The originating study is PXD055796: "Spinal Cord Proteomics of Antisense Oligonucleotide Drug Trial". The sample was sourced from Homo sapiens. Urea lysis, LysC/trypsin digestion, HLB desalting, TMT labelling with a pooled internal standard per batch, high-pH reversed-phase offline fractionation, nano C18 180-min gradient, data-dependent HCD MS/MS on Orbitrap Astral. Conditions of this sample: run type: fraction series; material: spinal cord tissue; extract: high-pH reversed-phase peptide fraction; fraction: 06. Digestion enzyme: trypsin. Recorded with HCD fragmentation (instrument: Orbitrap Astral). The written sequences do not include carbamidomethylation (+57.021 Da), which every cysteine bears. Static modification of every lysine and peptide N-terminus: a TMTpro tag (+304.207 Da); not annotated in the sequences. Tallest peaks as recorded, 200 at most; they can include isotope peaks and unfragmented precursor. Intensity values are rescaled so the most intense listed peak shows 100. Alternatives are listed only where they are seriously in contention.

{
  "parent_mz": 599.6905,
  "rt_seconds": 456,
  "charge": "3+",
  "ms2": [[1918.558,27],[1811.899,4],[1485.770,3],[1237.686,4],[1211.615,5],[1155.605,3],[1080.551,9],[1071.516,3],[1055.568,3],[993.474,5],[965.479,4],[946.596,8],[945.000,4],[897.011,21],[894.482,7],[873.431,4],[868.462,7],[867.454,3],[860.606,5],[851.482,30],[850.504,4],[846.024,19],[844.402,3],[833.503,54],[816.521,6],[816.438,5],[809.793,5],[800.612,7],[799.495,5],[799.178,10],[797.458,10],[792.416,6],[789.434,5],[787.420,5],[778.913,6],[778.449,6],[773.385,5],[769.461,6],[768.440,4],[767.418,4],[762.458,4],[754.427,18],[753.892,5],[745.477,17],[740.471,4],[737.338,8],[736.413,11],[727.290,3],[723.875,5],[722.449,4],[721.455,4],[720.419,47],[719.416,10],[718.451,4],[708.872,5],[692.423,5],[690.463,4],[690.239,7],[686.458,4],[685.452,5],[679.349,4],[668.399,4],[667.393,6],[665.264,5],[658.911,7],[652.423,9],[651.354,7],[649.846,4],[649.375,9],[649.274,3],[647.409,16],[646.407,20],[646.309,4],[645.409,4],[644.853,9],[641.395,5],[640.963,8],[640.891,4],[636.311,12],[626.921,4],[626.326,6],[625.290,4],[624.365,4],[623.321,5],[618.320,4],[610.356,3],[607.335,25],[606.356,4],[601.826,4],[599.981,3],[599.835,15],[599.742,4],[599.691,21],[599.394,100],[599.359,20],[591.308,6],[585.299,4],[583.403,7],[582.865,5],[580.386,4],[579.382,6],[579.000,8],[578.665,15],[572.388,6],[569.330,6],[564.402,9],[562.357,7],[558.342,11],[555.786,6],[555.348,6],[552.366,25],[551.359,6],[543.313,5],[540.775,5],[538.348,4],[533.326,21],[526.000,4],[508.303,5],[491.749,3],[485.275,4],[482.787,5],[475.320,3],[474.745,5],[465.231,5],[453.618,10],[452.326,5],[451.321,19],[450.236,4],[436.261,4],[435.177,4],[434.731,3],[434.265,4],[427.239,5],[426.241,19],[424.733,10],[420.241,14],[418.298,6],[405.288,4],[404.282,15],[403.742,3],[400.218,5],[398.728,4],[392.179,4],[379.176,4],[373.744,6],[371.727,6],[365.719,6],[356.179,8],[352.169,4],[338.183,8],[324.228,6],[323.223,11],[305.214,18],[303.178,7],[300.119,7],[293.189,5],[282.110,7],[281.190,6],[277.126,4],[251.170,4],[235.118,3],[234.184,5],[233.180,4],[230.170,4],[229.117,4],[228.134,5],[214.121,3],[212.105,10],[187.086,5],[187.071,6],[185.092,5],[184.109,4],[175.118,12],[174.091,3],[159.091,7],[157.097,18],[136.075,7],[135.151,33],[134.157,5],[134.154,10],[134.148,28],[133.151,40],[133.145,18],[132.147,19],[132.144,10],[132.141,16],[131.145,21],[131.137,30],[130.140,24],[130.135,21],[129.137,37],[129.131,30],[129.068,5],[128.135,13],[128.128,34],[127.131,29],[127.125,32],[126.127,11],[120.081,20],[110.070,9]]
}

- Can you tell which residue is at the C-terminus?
  K, that is, lysine.

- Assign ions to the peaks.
  451.321 y1 +K, 552.366 y2 +T, 667.393 y3 +D, 754.427 y4 +S, 851.482 y5 +P, 426.241 y5++, 482.787 y6++ +L, 607.335 b4, 720.419 b5 +L, 833.503 b6 +L, 946.596 b7 +L, 649.375 y3-H2O, 736.413 y4-H2O, 692.423 a5, 599.691 precursor+++, 228.134 internal GGL, 282.110 internal PSD-H2O, 300.119 internal PSD, 324.228 internal LLP, 305.214 tag ion, 126.127 tag reporter, 127.125 tag reporter, 127.131 tag reporter, 128.128 tag reporter, 128.135 tag reporter, 129.131 tag reporter, 129.137 tag reporter, 130.135 tag reporter, 130.140 tag reporter, 131.137 tag reporter, 131.145 tag reporter, 132.141 tag reporter, 132.144 tag reporter, 132.147 tag reporter, 133.145 tag reporter, 133.151 tag reporter, 134.148 tag reporter, 134.154 tag reporter, 134.157 tag reporter, 135.151 tag reporter, 452.326 y1 isotope, 668.399 y3 isotope

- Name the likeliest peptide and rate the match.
  STGGLLLPSDTK [99%]

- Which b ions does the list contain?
  b4, b5, b6 and b7.

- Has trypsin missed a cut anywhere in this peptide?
  Zero missed sites.

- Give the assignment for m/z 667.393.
  m/z 667.393, ion y3, the last 3 residues (DTK), charge 1+.

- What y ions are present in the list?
  y1, y2, y3, y4, y5 and y6.